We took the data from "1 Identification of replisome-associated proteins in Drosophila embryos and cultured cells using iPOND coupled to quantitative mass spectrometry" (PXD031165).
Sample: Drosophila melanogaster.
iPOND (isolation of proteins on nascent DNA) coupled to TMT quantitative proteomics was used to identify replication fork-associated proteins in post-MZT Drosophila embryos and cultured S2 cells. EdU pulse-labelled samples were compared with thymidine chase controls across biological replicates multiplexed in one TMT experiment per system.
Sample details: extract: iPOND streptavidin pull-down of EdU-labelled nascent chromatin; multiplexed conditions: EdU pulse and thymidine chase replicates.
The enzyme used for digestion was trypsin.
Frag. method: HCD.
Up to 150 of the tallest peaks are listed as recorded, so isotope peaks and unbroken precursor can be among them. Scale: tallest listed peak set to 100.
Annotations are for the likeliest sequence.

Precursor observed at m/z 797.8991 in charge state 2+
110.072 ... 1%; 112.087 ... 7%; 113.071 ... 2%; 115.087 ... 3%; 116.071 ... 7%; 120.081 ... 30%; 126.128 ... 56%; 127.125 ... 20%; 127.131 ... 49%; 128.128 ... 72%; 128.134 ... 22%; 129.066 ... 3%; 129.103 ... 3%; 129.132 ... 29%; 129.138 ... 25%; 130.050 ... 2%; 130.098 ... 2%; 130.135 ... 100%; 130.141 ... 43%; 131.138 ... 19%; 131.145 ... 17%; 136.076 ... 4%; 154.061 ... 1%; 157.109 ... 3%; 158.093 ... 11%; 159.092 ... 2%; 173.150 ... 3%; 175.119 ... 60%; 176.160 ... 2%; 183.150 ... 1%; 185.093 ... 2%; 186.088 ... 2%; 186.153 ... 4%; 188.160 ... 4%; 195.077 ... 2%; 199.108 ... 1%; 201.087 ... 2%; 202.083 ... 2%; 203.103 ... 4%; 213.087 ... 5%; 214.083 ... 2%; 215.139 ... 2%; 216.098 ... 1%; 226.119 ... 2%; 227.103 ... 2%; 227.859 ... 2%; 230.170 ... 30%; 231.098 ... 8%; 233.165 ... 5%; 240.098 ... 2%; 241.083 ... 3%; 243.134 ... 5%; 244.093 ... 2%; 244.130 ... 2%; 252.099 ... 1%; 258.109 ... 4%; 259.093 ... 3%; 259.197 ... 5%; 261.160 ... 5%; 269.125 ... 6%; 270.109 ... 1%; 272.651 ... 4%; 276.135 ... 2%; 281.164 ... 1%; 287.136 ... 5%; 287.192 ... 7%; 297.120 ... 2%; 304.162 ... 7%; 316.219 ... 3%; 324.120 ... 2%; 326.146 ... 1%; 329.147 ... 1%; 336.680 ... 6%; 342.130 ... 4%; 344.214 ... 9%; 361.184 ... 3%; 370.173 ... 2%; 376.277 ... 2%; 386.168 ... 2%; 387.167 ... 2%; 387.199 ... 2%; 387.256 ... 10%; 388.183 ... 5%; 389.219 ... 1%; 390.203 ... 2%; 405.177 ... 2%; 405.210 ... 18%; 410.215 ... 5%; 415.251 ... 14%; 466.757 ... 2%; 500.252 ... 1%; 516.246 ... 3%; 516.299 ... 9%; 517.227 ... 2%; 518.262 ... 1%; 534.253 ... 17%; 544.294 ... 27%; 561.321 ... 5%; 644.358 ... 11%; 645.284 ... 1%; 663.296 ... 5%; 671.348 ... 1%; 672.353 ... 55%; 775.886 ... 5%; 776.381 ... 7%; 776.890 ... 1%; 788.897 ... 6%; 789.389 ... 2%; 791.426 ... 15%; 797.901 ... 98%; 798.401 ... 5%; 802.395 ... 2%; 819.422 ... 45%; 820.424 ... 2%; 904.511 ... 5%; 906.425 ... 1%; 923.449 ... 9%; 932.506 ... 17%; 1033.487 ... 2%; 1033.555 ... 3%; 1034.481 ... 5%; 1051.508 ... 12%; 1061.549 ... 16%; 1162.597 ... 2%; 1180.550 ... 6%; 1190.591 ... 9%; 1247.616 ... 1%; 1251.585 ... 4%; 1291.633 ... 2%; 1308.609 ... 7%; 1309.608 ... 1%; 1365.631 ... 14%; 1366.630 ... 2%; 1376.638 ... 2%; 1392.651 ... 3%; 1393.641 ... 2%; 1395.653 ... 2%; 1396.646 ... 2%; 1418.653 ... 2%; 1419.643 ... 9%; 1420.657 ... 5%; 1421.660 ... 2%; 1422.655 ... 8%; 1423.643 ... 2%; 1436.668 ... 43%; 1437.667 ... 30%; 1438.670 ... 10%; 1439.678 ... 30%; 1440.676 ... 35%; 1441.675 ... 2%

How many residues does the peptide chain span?
The peptide has 12 residues.

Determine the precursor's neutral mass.
It is 1593.784 Da, since (m/z − 1.00728) × 2 gives that value.

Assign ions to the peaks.
175.119 (y1 +R), 304.162 (y2 +E), 405.210 (y3 +T), 534.253 (y4 +E), 663.296 (y5 +E), 776.381 (y6 +L), 923.449 (y7 +F), 1051.508 (y8 +Q), 1180.550 (y9 +E), 1251.585 (y10 +A), 1308.609 (y11 +G), 287.192 (b1 +[TMT6plex]-G), 344.214 (b2 +G), 415.251 (b3 +A), 544.294 (b4 +E), 672.353 (b5 +Q), 819.422 (b6 +F), 932.506 (b7 +L), 1061.549 (b8 +E), 1190.591 (b9 +E), 1291.633 (b10 +T), 157.109 (y1-18), 158.093 (y1-17), 287.136 (y2-17), 387.199 (y3-18), 388.183 (y3-17), 516.246 (y4-18), 517.227 (y4-17), 645.284 (y5-18), 906.425 (y7-17), 1034.481 (y8-17), 802.395 (b6-17), 259.197 (a1), 316.219 (a2), 387.256 (a3), 516.299 (a4), 644.358 (a5), 791.426 (a6), 904.511 (a7), 1033.555 (a8), 1162.597 (a9), 788.897 (precursor-18^2), 789.389 (precursor-17^2), 797.901 (precursor^2), 129.066 (int(GA)), 201.087 (int(AE)), 203.103 (int(ET-28)), 213.087 (int(ET-18)), 215.139 (int(LE-28)), 231.098 (int(ET)), 233.165 (int(FL-28)), 240.098 (int(EQ-18)), 241.083 (int(EE-18)), 243.134 (int(LE)), 258.109 (int(EQ)), 259.093 (int(EE)), 261.160 (int(FL)), 276.135 (int(QF)), 329.147 (int(AEQ)), 386.168 (int(GAEQ)), 387.167 (int(EQF-18)), 389.219 (int(QFL)), 390.203 (int(FLE)), 405.177 (int(EQF)), 518.262 (int(EQFL)), 112.087 (immonium R-17), 120.081 (immonium F), 230.170 (intact tag), 126.128 (reporter), 127.125 (reporter), 127.131 (reporter), 128.128 (reporter), 128.134 (reporter), 129.132 (reporter), 129.138 (reporter), 130.135 (reporter), 130.141 (reporter), 131.138 (reporter), 131.145 (reporter), 798.401 (precursor^2 M+1), 820.424 (b6 M+1), 1309.608 (y11 M+1)

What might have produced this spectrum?
[TMT6plex]-GGAEQFLEETER
ID confidence: 0.99
Next best: nothing close

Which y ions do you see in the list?
y1, y2, y3, y4, y5, y6, y7, y8, y9, y10 and y11.

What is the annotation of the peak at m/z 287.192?
The ion b1 gives the peak at m/z 287.192; it corresponds to the first residue (G), charge 1+.

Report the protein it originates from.
T-complex protein 1 subunit eta (CCT7, Q9VHL2), residues 375 to 386.

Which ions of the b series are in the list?
b1, b2, b3, b4, b5, b6, b7, b8, b9 and b10.